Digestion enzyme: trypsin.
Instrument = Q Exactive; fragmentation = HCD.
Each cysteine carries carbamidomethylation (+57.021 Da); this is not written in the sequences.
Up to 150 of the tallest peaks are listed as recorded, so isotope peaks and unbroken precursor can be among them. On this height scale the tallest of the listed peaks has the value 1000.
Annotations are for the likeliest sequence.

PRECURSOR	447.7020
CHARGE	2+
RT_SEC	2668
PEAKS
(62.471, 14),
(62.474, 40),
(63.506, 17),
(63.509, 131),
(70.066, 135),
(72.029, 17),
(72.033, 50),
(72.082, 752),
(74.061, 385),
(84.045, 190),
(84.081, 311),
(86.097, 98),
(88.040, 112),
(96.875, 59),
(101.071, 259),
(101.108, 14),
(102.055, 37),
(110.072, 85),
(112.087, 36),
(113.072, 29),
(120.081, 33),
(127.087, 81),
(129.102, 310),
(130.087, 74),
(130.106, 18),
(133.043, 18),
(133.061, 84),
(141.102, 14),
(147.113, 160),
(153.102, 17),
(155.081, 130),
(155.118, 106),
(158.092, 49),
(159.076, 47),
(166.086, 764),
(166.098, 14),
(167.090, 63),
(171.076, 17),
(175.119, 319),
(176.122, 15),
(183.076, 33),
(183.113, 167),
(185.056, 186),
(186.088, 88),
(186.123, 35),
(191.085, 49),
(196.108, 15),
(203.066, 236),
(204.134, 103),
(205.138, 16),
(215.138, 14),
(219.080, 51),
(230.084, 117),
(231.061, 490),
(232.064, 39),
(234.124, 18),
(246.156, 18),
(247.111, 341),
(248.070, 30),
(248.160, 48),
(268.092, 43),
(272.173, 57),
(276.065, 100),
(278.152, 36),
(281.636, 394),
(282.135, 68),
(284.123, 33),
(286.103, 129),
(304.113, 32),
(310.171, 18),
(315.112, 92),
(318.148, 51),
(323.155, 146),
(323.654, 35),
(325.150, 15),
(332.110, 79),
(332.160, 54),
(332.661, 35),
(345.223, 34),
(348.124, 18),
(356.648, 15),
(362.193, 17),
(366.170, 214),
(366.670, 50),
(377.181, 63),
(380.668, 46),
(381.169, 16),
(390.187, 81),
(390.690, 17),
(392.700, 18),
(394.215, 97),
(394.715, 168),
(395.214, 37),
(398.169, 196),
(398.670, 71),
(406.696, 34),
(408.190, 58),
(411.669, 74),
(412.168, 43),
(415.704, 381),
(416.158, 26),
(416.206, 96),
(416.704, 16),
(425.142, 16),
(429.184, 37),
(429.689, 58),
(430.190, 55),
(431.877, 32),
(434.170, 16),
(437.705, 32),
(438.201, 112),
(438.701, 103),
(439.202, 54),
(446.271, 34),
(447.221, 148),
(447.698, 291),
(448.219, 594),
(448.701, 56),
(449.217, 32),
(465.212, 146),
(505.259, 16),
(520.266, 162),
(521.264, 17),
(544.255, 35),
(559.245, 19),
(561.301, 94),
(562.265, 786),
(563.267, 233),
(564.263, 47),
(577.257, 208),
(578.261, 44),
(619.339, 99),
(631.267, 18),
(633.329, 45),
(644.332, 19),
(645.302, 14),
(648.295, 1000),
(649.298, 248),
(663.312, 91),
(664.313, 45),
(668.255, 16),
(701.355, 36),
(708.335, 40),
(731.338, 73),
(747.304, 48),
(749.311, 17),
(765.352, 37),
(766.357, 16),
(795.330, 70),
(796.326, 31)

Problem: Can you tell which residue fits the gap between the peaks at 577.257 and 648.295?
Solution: Delta = 71.038; match: alanine (A) (residue mass 71.037).

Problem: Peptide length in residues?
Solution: Residues: 8.

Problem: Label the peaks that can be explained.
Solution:
immonium V	72.082
immonium E-H2O	84.045
immonium D	88.040
immonium E	102.055
immonium R-NH3	112.087
y1-NH3	158.092
y1	175.119
y1 iso1	176.122
b2-CH4SO	183.113
b2	247.111
b3	318.148
internal-M[Oxidation]AE	348.124
y7-CH4SO(2+)	366.170
y7-CH4SO(2+) iso1	366.670
y3	377.181
y7(2+)	398.169
y7(2+) iso1	398.670
prec-CH4SO(2+)	415.704
prec-CH4SO(2+) iso1	416.206
prec-CH4SO(2+) iso2	416.704
b4-H2O	429.184
y5-H2O	559.245
y5	577.257
y5 iso1	578.261
y6-NH3	631.267
y6	648.295
y6 iso1	649.298
y7	795.330

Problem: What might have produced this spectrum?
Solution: VM[Oxidation]AEASDR (prob. 0.95)